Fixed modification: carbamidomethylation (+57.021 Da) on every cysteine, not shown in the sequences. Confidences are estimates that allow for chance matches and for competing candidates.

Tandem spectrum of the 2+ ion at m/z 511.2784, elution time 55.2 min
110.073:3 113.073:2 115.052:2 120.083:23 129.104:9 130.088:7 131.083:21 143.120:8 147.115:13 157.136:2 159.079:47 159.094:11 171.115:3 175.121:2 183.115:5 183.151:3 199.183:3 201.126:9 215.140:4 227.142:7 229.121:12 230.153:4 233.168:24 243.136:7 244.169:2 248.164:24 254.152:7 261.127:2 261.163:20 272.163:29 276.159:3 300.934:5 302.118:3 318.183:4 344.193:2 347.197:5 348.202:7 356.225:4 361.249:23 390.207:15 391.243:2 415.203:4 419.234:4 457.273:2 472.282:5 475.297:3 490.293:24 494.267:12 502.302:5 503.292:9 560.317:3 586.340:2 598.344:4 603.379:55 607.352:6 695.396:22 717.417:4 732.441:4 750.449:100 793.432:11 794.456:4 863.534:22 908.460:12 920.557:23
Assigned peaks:
imm(F)	120.083
y1-H2O	129.104
y1-NH3	130.088
y1	147.115
imm(W)	159.094
a2	201.126
b2	229.121
y2	276.159
y3	347.197
b3	415.203
y4	494.267
y5	607.352
y6	793.432
y7	908.460
Possible identities: {"IDWIFAEK": 0.99}
Mods: none; Chemical formula: C50H72N10O13; Precursor error: +13.9 ppm; Intensity explained: 19%; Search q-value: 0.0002; Observed mass: 1020.542 Da; Residues whose order the peaks leave open: none

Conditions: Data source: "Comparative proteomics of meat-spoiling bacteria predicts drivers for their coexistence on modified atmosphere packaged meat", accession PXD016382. Recorded for this sample: material: bacterial cells; medium: meat simulation medium; time: exponential growth phase. Enzymatic digestion was performed using trypsin. Acquired on Q Exactive HF-X with HCD.